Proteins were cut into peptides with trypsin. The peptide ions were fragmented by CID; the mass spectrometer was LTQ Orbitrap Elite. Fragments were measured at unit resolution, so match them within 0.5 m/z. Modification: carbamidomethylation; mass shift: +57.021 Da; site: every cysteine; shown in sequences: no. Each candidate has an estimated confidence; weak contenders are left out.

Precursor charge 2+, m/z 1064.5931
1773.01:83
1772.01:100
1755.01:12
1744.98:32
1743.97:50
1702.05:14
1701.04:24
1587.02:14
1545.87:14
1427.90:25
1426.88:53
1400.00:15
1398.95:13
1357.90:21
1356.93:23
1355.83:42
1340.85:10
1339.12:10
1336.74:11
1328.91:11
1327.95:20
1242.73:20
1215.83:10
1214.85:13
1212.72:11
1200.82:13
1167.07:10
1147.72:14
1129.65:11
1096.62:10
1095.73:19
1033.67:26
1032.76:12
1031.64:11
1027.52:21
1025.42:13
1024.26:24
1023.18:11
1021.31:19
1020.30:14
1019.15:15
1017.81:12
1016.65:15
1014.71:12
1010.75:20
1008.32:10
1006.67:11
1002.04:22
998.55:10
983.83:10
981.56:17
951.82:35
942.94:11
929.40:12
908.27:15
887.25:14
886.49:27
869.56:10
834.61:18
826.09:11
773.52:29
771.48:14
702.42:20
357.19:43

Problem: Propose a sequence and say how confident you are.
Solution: IISFGPRPLNFLACNAPIK
Est. probability: 0.99

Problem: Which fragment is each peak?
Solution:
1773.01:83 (b16 M+1)
1772.01:100 (b16)
1755.01:12 (b16-NH3)
1744.98:32 (?)
1743.97:50 (a16)
1702.05:14 (b15 M+1)
1701.04:24 (b15)
1587.02:14 (b14)
1545.87:14 (?)
1427.90:25 (b13 M+1)
1426.88:53 (b13)
1400.00:15 (?)
1398.95:13 (?)
1357.90:21 (?)
1356.93:23 (b12 M+1)
1355.83:42 (b12)
1340.85:10 (?)
1339.12:10 (?)
1336.74:11 (?)
1328.91:11 (?)
1327.95:20 (?)
1242.73:20 (b11)
1215.83:10 (?)
1214.85:13 (?)
1212.72:11 (?)
1200.82:13 (?)
1167.07:10 (?)
1147.72:14 (y10)
1129.65:11 (y10-H2O)
1096.62:10 (b10 M+1)
1095.73:19 (b10)
1033.67:26 (y9)
1032.76:12 (?)
1031.64:11 (?)
1027.52:21 (?)
1025.42:13 (?)
1024.26:24 (?)
1023.18:11 (?)
1021.31:19 (?)
1020.30:14 (?)
1019.15:15 (?)
1017.81:12 (?)
1016.65:15 (?)
1014.71:12 (?)
1010.75:20 (?)
1008.32:10 (y18++)
1006.67:11 (?)
1002.04:22 (?)
998.55:10 (?)
983.83:10 (?)
981.56:17 (b9)
951.82:35 (y17++)
942.94:11 (?)
929.40:12 (?)
908.27:15 (y16++)
887.25:14 (?)
886.49:27 (y8)
869.56:10 (y8-NH3)
834.61:18 (y15++)
826.09:11 (?)
773.52:29 (y7)
771.48:14 (b7)
702.42:20 (y6)
357.19:43 (y3)

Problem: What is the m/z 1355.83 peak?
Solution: Peak m/z 1355.83 -> b12: the first 12 residues (IISFGPRPLNFL), charge 1+.